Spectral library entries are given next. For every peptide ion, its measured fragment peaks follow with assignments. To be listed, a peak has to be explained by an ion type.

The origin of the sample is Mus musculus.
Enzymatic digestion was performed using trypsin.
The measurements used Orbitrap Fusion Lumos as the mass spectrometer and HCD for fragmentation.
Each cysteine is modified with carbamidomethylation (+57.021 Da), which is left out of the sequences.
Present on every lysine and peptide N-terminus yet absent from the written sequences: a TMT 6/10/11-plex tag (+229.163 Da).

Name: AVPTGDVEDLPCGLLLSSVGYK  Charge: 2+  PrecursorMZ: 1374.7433
199.108 2 int. PT
230.096 3 int. PC-CO
230.170 51 cleaved tag
258.091 7 int. PC
273.213 28 a1
274.104 3 int. TGD
301.207 100 b1
315.112 11 int. PCG
371.156 16 int. PTGD
372.281 32 a2
376.276 32 y1
400.276 76 b2
428.196 13 int. LPCG
470.225 6 int. PTGDV
539.339 12 y2
541.281 10 int. PCGLL
596.361 46 y3
598.377 6 b4
599.268 6 int. PTGDVE
654.366 5 int. PCGLLL
655.400 3 b5
695.429 13 y4
770.424 32 b6
782.461 20 y5
841.496 2 a7
851.486 3 b7-H2O
869.493 39 b7
982.577 17 y7
998.532 8 b8
1095.561 3 b9-H2O
1095.661 14 y8
1113.562 65 b9
1198.650 5 a10
1226.647 27 b10
1265.766 10 y10
1425.795 3 y11
1426.803 4 y11 13C
1522.850 22 y12
1523.853 28 y12 13C
1540.748 3 b13
1635.934 5 y13
1636.931 6 y13 13C
Match probability: 0.99

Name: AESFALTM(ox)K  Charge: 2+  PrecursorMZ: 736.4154
230.170 30 cleaved tag
273.213 9 a1
301.207 8 b1
376.276 10 y1
402.255 6 a2
430.250 11 b2
459.313 8 y2-CH4SO
489.287 3 a3
517.282 11 b3
560.361 11 y3-CH4SO
624.359 2 y3
636.355 13 a4
646.340 2 b4-H2O
664.351 15 b4
673.444 7 y4-CH4SO
704.416 100 precursor-CH4SO^2
744.482 11 y5-CH4SO
820.476 4 a6
848.471 19 b6
891.549 6 y6-CH4SO
921.524 3 a7
931.508 2 b7-H2O
949.518 8 b7
978.581 9 y7-CH4SO
1032.553 2 b8-CH4SO
1107.623 6 y8-CH4SO
Match probability: 0.99

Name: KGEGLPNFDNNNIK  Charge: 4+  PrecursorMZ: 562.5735
120.081 29 imm. F
212.103 11 int. PN
229.093 4 int. NN
230.170 22 cleaved tag
263.103 3 int. FD
359.172 3 int. PNF
376.276 91 y1
377.146 2 int. NFD
387.250 10 b3^2
415.761 35 b4^2
472.303 100 b5^2
474.198 7 int. PNFD
489.360 31 y2
520.830 8 b6^2
577.851 91 b7^2
586.376 6 y3-NH3
587.428 3 b1
603.403 15 y3
651.385 9 b8^2
700.384 3 b9-NH3^2
700.420 5 y4-NH3
708.898 33 b9^2
717.446 5 y4
757.408 3 b10-NH3^2
765.920 8 b10^2
773.493 4 b3
814.462 4 y5-NH3
822.941 4 b11^2
830.514 10 b4
831.490 3 y5
871.451 3 b12-NH3^2
915.602 15 a5
929.488 3 y6-NH3
943.597 22 b5
1154.694 3 b7
Match probability: 0.99

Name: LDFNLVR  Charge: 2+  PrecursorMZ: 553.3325
120.081 8 imm. F
158.092 7 y1-NH3
175.119 44 y1
185.165 2 int. LV-CO
200.139 1 int. NL-CO
213.160 1 int. LV
228.134 1 int. NL
230.170 22 cleaved tag
235.108 2 int. DF-CO
257.161 8 y2-NH3
262.119 6 int. FN
263.103 2 int. DF
274.188 4 y2
315.260 7 a1
343.255 8 b1
370.245 2 y3-NH3
375.203 4 int. FNL
377.146 5 int. DFN
387.272 3 y3
458.282 38 b2
484.288 6 y4-NH3
490.230 4 int. DFNL
501.315 3 y4
544.327 2 precursor-H2O^2
544.820 2 precursor-NH3^2
577.355 4 a3
605.350 26 b3
631.357 3 y5-NH3
648.383 61 y5
691.398 13 a4
719.393 100 b4
746.384 3 y6-NH3
763.410 19 y6
804.481 22 a5
815.451 1 b5-NH3
832.476 41 b5
903.549 3 a6
931.544 6 b6
Match probability: 0.99

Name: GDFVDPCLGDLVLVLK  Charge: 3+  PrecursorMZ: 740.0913
133.043 2 imm. C(cam)
185.165 4 int. LV-CO
213.160 3 int. LV
230.096 5 int. PC-CO
230.170 8 cleaved tag
258.091 7 int. PC
274.122 1 int. CL
286.140 6 int. LGD
371.175 2 int. PCL
373.118 2 int. DPC
376.276 34 y1
402.219 6 b2
428.196 1 int. PCLG
446.170 3 int. CLGD
489.360 43 y2
521.292 2 a3
543.223 19 int. PCLGD
549.287 9 b3
588.428 27 y3
620.360 3 a4
648.356 20 b4
656.307 1 int. PCLGDL
701.512 31 y4
745.371 1 b5-H2O
763.382 100 b5
800.580 10 y5
860.436 4 b6
913.664 1 y6
992.469 4 a7
1020.465 22 b7
1085.713 2 y8
1086.715 2 y8 13C
1133.548 3 b8
1305.597 16 b10
1306.599 22 b10 13C
1418.679 2 b11
Match probability: 0.99